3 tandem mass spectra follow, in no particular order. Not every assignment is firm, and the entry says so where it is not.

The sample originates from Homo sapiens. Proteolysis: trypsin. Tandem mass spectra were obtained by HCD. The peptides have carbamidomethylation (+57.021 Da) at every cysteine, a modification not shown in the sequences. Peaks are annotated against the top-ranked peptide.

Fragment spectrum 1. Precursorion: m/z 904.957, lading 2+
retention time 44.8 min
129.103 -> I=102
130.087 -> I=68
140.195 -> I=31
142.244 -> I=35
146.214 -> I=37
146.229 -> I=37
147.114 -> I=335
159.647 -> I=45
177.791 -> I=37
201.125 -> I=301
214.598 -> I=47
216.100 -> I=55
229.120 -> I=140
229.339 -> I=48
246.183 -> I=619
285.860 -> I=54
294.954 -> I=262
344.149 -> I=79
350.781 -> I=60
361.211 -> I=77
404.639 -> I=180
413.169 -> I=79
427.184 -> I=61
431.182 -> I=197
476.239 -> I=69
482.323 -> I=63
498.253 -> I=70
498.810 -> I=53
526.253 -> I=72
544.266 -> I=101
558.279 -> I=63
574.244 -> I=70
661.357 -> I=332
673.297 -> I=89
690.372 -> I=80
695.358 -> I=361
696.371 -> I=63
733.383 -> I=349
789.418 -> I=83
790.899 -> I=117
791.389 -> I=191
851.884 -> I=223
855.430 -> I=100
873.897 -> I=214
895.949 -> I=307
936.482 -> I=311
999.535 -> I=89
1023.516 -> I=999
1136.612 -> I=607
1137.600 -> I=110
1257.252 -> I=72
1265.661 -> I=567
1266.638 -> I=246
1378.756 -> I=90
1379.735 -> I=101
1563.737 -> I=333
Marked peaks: 147.11 [y1 +K], 246.18 [y2 +V], 361.21 [y3 +D], 476.24 [y4 +D], 661.36 [y6 +GK], 789.42 [y7 +Q], 936.48 [y8 +F], 1023.52 [y9 +S], 1136.61 [y10 +L], 1265.66 [y11 +E], 733.38 [y13^2 +SL], 790.90 [y14^2 +D], 855.43 [y15^2 +E], 229.12 [b2 +VE], 344.15 [b3 +D], 431.18 [b4 +S], 544.27 [b5 +L], 1563.74 [b14], 129.10 [y1-H2O], 130.09 [y1-NH3], 413.17 [b4-H2O], 526.25 [b5-H2O], 201.13 [a2], 895.95 [precursor-H2O^2]
Top candidate: VEDSLELSFQGKDDVK 99%
Calculated monoisotopic mass: 1807.8840 Da | Protein: Ribitol-5-phosphate transferase FKTN (FKTN, O75072)

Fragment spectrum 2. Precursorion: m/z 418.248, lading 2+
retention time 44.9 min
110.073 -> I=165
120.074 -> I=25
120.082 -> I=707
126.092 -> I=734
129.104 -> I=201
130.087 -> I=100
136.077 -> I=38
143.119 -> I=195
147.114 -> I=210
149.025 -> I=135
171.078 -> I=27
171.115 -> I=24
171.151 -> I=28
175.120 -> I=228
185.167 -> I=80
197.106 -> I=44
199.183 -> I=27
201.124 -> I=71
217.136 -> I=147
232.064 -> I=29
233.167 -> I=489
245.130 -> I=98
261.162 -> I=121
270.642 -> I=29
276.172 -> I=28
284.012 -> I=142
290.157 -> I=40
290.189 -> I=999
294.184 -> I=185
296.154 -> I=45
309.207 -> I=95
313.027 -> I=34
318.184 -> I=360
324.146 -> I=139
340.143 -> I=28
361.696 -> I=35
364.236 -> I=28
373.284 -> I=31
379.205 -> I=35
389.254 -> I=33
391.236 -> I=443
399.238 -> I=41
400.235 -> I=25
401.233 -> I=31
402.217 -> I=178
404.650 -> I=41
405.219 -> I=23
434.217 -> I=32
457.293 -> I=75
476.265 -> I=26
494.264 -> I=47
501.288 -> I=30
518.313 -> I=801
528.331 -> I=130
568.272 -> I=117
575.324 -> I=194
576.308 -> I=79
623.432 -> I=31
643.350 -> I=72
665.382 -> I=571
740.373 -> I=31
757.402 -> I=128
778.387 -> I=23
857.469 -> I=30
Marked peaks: 175.12 [y1 +R], 518.31 [y4 +VPF], 665.38 [y5 +F], 171.12 [b1 +[Acetyl]-K], 318.18 [b2 +F], 401.23 [y3-H2O], 402.22 [y3-NH3], 501.29 [y4-NH3], 399.24 [b3-H2O], 143.12 [a1], 290.19 [a2], 389.25 [a3], 217.14 [internal-PF-CO], 245.13 [internal-PF], 120.08 [immonium F]
Top candidate: [Acetyl]-KFVPFR 65%; something unlisted 35%

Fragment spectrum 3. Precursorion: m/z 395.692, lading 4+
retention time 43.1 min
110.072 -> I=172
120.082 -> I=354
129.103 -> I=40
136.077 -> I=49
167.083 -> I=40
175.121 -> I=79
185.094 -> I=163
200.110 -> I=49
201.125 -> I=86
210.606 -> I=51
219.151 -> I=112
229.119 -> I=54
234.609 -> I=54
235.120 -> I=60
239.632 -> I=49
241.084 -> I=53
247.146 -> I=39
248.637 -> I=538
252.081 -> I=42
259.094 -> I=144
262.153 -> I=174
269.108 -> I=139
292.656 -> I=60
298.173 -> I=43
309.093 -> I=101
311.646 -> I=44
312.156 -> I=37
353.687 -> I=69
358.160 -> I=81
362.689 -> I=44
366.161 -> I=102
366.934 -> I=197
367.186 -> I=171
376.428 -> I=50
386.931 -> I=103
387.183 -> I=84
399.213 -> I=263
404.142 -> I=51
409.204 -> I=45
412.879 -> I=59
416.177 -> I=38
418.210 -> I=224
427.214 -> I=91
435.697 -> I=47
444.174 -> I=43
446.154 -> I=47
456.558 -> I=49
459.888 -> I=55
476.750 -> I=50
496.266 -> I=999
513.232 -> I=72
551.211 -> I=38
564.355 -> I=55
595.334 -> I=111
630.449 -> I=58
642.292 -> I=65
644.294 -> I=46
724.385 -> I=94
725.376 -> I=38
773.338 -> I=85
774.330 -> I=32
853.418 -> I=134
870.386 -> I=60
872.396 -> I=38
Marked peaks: 175.12 [y1 +R], 262.15 [y2 +S], 399.21 [y3 +H], 200.11 [y3^2], 496.27 [y4 +P], 248.64 [y4^2], 595.33 [y5 +V], 298.17 [y5^2], 724.39 [y6 +E], 362.69 [y6^2], 853.42 [y7 +E], 427.21 [y7^2], 476.75 [y8^2 +V], 367.19 [y9^3 +F], 412.88 [y10^3 +H], 456.56 [y11^3 +M], 366.93 [y12^4 +P], 239.63 [y4-H2O^2], 353.69 [y6-H2O^2], 418.21 [y7-H2O^2], 185.09 [a2], 201.13 [internal-VE-CO], 219.15 [internal-FV-CO], 229.12 [internal-VE], 235.12 [internal-PH], 241.08 [internal-EE-H2O], 247.15 [internal-FV], 259.09 [internal-EE], 269.11 [internal-MH], 366.16 [internal-PMH], 416.18 [internal-MHF], 513.23 [internal-PMHF], 110.07 [immonium H], 120.08 [immonium F]
Top candidate: DPMHFVEEVPHSR 99%
Calculated monoisotopic mass: 1578.7249 Da | Protein: Ribitol-5-phosphate transferase FKTN (FKTN, O75072)